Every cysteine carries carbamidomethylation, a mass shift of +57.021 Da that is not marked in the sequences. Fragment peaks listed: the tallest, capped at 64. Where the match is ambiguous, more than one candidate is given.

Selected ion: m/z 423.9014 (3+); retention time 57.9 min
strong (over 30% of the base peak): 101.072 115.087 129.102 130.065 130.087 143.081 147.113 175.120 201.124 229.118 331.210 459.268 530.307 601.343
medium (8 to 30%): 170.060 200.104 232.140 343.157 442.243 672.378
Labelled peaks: 175.120 = y1, 232.140 = y2, 331.210 = y3, 459.268 = y4, 530.307 = y5, 601.343 = y6, 672.378 = y7, 343.157 = b4, 442.243 = y4-NH3, 101.072 = a2, 115.087 = internal-AA-CO, 143.081 = internal-AA, 200.104 = internal-AQ, 201.124 = internal-DL-CO, 229.118 = internal-DL
Shortlist:
- AGVDLAAAAAQVGR | 0.99
Modified residues: none; Monoisotopic mass: 1268.6837 Da; Mass error: -1.0 ppm; Residues the ladder does not order: A1-D4, L5-A7

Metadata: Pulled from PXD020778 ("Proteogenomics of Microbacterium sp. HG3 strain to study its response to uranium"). Organism: Microbacterium sp. Recorded for this sample: strain: HG3. The proteins had been digested by trypsin. The peptides were measured on Q Exactive HF.